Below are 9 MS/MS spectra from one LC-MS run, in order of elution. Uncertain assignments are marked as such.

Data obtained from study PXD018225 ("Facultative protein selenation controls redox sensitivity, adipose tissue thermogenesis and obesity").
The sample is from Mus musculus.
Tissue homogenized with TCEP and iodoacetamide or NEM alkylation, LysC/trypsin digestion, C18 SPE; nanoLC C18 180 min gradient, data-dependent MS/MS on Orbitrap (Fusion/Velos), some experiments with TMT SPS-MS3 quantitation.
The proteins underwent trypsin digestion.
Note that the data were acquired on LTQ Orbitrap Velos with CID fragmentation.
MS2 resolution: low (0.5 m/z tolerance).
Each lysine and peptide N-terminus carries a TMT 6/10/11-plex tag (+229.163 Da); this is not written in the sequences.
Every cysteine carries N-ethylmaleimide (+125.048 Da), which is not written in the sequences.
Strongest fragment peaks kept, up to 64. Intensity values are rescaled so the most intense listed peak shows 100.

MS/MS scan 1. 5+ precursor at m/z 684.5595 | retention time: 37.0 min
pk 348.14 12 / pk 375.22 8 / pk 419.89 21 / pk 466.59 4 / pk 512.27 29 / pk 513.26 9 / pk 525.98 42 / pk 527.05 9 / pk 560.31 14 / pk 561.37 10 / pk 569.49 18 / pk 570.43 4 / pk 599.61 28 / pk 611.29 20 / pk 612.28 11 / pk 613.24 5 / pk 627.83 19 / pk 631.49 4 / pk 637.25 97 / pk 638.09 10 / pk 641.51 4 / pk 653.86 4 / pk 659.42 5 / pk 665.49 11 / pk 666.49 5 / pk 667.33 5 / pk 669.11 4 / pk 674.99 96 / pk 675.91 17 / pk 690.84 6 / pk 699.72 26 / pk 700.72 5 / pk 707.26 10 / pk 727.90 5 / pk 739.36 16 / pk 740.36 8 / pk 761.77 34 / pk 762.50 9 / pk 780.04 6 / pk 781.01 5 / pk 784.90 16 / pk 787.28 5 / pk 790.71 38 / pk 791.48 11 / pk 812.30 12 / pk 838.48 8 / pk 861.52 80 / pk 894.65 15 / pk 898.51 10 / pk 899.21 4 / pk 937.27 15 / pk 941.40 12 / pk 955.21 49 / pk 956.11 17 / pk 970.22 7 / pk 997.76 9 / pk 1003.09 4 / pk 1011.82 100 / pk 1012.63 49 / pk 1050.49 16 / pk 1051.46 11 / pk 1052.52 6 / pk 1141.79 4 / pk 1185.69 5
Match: RPEIPTEQSREENLIPYSPDVQVHAER
Confidence: 99%
Peaks accounted for: 375.22 [y(3)], 419.89 [y(7)^2+], 512.27 [y(4)], 513.26 [y(4) isotope], 525.98 [y(9)^2+], 569.49 [y(10)^2+], 599.61 [b(13)^3+], 611.29 [y(5)], 637.25 [b(14)^3+], 674.99 [b(15)^3+], 707.26 [b(16)^3+ or b(4)-H2O], 739.36 [y(6)], 740.36 [y(6) isotope], 761.77 [b(17)^3+], 790.71 [b(18)^3+], 812.30 [y(14)^2+], 838.48 [y(7)], 861.52 [b(20)^3+], 898.51 [b(13)^2+], 955.21 [b(14)^2+], 1011.82 [b(15)^2+], 1050.49 [y(9)], 1051.46 [y(9) isotope], 1141.79 [b(17)^2+]

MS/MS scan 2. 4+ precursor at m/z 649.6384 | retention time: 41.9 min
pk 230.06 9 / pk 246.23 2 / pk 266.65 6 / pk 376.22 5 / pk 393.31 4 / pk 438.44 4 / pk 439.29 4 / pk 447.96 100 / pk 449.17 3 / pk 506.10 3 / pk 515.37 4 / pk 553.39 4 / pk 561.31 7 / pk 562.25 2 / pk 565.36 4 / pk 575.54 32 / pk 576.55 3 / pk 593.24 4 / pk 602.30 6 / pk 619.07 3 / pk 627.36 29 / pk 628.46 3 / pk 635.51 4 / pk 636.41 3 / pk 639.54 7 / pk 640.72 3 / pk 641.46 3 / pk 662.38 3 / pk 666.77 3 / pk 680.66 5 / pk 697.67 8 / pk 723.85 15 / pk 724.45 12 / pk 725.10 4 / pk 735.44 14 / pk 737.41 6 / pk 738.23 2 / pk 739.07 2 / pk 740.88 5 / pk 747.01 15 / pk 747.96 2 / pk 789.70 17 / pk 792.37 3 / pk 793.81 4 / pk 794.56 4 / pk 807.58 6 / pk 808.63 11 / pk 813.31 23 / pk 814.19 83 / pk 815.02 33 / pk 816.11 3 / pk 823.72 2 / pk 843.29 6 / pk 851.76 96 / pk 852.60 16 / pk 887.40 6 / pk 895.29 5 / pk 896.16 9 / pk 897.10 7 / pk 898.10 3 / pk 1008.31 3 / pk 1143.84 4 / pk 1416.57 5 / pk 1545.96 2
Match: YLSAQKPLLNDSQFRK
Confidence: 99%
Peaks accounted for: 266.65 [y(2)^2+], 376.22 [y(1)], 393.31 [b(1)], 447.96 [y(5)^2+], 515.37 [y(2)-NH3], 565.36 [a(3)], 575.54 [b(6)^2+], 593.24 [b(3)], 619.07 [y(8)^2+], 680.66 [b(8)^2+], 723.85 [y(10)^2+], 735.44 [y(15)^3+], 792.37 [b(5)], 807.58 [y(4)], 851.76 [b(11)^2+], 895.29 [b(12)^2+]

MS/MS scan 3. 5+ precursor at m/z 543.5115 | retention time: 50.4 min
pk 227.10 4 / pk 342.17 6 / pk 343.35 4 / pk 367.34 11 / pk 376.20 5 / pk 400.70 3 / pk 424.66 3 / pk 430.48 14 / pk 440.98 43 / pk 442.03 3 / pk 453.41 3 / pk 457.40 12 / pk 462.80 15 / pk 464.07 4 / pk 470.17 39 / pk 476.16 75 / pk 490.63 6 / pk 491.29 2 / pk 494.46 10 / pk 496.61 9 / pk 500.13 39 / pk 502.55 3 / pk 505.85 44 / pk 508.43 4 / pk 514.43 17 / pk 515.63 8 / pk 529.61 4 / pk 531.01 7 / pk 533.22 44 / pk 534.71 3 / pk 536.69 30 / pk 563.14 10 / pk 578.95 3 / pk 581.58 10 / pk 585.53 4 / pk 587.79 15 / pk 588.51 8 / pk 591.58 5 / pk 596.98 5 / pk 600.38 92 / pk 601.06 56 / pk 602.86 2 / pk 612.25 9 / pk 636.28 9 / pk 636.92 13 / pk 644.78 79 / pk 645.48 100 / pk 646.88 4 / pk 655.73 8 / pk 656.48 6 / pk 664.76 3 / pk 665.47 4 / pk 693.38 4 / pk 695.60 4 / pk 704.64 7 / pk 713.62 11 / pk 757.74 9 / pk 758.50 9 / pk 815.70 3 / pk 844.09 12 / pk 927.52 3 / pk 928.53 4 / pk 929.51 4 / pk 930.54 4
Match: KYYFNNPEDGFFKK
Confidence: 99%
Peaks accounted for: 367.34 [y(2)^2+], 376.20 [y(1)], 440.98 [y(3)^2+], 457.40 [b(3)^2+], 476.16 [y(8)^3+], 514.43 [y(4)^2+ or y(9)^3+], 587.79 [b(5)^2+], 600.38 [y(6)^2+], 644.78 [b(6)^2+], 693.38 [b(7)^2+], 713.62 [y(8)^2+], 757.74 [b(8)^2+], 844.09 [b(10)^2+]

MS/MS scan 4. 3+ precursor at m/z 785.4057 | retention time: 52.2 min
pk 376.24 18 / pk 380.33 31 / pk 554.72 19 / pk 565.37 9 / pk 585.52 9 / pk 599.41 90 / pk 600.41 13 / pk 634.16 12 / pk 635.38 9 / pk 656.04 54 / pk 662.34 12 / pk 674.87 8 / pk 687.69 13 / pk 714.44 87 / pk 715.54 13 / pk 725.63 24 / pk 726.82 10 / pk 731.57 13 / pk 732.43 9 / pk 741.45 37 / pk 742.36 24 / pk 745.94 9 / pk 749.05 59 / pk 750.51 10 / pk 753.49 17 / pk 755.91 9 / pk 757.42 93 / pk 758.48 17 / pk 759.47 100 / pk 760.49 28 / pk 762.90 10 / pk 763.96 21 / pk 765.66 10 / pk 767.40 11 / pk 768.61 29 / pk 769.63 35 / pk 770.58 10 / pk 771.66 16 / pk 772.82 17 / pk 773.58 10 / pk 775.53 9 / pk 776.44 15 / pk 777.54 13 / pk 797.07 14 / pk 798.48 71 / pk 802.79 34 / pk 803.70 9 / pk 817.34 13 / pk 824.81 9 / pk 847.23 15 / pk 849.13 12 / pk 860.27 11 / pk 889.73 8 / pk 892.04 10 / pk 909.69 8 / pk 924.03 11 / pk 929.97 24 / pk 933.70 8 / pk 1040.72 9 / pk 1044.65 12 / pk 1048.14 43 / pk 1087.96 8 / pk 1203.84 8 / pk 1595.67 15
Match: DRDLYTDSDWVPPPPPVR
Confidence: 90%
Peaks accounted for: 380.33 [y(7)^2+], 554.72 [b(7)^2+], 565.37 [y(5)], 656.04 [b(9)^2+], 662.34 [y(6)], 741.45 [y(7)-H2O], 749.05 [b(10)^2+], 759.47 [y(7)], 760.49 [y(7) isotope], 798.48 [b(11)^2+], 847.23 [b(12)^2+], 1044.65 [y(9)], 1595.67 [b(11)]

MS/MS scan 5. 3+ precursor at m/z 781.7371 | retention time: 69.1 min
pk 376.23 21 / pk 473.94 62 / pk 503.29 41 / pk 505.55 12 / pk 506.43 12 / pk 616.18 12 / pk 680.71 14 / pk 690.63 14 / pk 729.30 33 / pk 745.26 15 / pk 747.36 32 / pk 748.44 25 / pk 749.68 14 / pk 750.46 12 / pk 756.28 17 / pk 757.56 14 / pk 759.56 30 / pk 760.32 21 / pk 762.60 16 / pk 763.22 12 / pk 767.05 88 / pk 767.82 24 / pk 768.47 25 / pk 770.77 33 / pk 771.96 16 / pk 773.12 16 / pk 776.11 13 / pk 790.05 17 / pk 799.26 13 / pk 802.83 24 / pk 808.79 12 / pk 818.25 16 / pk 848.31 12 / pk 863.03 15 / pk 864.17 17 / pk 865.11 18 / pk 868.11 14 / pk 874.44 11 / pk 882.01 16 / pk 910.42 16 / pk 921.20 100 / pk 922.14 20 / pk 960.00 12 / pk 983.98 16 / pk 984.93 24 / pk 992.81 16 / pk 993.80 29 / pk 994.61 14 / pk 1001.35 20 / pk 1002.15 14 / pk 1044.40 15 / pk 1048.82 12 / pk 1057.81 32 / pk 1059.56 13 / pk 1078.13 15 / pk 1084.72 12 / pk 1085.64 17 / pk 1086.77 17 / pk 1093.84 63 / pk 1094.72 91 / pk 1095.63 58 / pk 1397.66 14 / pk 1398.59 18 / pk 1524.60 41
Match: GTDIMYTGTLDCWRK
Confidence: 90%
Peaks accounted for: 376.23 [y(1)], 473.94 [y(4)^2+], 503.29 [b(3)], 616.18 [b(4)], 729.30 [b(5)-H2O], 747.36 [b(5)], 790.05 [y(10)-H2O^2+], 799.26 [y(10)^2+], 910.42 [b(6)], 921.20 [y(12)^2+], 984.93 [b(14)^2+], 1044.40 [y(5)-NH3], 1397.66 [b(11)]

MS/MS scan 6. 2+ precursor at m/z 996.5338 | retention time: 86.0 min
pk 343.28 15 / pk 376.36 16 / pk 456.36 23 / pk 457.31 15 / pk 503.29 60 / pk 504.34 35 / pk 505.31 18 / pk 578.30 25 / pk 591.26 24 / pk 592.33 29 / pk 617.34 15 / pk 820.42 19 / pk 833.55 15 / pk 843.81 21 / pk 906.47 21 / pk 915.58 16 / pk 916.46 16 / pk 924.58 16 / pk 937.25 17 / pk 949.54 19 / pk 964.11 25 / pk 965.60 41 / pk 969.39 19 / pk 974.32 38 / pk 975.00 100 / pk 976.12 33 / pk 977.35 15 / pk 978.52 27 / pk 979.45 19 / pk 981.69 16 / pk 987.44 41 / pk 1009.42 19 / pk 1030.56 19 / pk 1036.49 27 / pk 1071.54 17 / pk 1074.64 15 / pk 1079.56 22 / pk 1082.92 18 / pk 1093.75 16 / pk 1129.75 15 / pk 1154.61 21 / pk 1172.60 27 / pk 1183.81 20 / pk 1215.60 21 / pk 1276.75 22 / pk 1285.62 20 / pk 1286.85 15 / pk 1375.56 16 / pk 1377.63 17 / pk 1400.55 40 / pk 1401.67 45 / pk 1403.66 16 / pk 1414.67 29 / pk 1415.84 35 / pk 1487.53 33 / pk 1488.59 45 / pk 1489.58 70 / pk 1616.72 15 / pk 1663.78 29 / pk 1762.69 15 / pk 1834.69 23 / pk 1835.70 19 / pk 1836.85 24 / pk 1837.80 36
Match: VSAQCLSEIEMAK
Confidence: 99%
Peaks accounted for: 376.36 [y(1)], 578.30 [y(3)], 820.42 [y(5)], 949.54 [y(6)], 987.44 [prec-H2O^2+], 1036.49 [y(7)], 1154.61 [b(8)-H2O], 1172.60 [b(8)], 1285.62 [b(9)], 1377.63 [y(9)], 1414.67 [b(10)], 1616.72 [b(12)], 1663.78 [y(12)]

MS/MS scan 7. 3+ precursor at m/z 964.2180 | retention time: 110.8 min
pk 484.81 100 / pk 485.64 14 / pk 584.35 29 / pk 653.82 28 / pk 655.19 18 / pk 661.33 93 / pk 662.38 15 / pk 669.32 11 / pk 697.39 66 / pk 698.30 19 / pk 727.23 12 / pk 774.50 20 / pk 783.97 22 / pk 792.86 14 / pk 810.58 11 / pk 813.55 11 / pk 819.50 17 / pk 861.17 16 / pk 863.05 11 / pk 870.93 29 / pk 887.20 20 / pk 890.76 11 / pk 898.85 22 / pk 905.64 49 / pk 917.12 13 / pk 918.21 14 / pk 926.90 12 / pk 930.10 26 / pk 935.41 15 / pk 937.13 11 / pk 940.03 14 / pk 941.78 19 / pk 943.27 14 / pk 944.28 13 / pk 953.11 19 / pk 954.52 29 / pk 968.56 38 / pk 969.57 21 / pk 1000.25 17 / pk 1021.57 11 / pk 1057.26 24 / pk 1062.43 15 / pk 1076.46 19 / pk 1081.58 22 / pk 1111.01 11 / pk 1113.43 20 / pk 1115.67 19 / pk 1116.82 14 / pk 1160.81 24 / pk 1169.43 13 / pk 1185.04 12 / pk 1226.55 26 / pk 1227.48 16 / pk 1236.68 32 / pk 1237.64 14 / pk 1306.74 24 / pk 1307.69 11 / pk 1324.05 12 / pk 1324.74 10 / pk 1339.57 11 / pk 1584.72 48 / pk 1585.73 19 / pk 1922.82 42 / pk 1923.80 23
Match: QILLGPNTGLSGGM(ox)PGALPPLPGKM
Confidence: 90%
Peaks accounted for: 484.81 [y(7)^2+], 584.35 [b(3)], 653.82 [y(11)^2+], 661.33 [y(4)], 662.38 [y(4) isotope], 697.39 [b(4)], 698.30 [b(4) isotope], 727.23 [y(12)^2+], 774.50 [y(5)], 783.97 [b(14)-H2O^2+], 792.86 [b(14)^2+], 905.64 [b(17)^2+], 953.11 [b(18)-H2O^2+], 954.52 [y(18)-H2O^2+], 968.56 [y(7)], 969.57 [y(7) isotope], 1081.58 [y(8)], 1115.67 [b(21)^2+], 1236.68 [b(10)], 1237.64 [b(10) isotope], 1306.74 [y(11)], 1307.69 [y(11) isotope], 1584.72 [b(14)], 1585.73 [b(14) isotope], 1922.82 [b(18)], 1923.80 [b(18) isotope]

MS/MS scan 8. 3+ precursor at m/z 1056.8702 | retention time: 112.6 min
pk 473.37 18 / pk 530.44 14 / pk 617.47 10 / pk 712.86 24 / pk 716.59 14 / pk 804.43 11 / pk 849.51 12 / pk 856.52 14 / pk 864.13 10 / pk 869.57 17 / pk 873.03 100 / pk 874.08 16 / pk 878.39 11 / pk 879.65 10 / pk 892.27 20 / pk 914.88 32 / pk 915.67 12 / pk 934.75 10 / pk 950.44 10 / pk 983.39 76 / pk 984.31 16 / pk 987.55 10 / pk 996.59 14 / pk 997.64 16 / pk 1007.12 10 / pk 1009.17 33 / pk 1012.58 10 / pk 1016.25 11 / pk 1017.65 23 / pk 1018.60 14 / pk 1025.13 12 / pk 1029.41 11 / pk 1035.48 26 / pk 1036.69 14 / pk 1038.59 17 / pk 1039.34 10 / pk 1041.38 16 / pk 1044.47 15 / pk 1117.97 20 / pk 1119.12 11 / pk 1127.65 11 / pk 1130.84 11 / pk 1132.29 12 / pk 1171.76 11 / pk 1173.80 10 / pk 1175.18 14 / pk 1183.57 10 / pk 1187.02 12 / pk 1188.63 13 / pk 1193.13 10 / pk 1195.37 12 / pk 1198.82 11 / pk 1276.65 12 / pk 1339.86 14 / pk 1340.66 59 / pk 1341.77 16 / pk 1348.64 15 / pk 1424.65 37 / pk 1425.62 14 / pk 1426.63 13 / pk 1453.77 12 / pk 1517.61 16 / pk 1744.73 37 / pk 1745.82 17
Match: CELSSSVQTDINLPYLTM(ox)DASGPK
Confidence: 80%
Close rivals: CELSSSVQTDINLP(ox)YLTMDASGPK (prob. 10%)
Peaks accounted for (top candidate): 712.86 [y(11)^2+], 873.03 [b(13)^2+], 950.44 [y(7)], 1183.57 [b(18)^2+], 1276.65 [b(20)^2+], 1348.64 [b(22)^2+], 1424.65 [y(11)], 1425.62 [y(11) isotope], 1517.61 [b(11)], 1744.73 [b(13)], 1745.82 [b(13) isotope]

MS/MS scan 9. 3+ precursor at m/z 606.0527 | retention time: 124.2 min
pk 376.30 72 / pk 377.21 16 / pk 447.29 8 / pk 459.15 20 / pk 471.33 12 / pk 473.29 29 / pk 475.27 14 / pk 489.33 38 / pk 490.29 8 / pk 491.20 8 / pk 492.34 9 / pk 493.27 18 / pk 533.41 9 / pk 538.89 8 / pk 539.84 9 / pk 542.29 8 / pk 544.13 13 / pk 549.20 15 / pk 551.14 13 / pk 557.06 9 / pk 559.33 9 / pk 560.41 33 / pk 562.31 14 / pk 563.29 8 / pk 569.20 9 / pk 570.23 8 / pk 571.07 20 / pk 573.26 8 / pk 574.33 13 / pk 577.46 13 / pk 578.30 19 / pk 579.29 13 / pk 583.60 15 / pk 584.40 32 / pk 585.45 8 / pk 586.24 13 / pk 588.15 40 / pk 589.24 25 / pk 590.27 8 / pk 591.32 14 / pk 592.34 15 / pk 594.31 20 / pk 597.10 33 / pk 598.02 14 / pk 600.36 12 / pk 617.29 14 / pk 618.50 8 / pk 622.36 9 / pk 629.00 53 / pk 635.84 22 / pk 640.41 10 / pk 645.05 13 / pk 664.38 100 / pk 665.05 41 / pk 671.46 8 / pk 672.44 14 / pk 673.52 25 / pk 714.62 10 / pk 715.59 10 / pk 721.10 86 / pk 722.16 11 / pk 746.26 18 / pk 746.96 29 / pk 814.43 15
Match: QLIPIFTDVALK
Confidence: 90%
Peaks accounted for: 376.30 [y(1)], 377.21 [y(1) isotope], 489.33 [y(2)], 490.29 [y(2) isotope], 560.41 [y(3)], 584.40 [b(3)], 585.45 [b(3) isotope], 629.00 [b(9)^2+], 664.38 [b(10)^2+], 673.52 [y(10)^2+], 721.10 [b(11)^2+]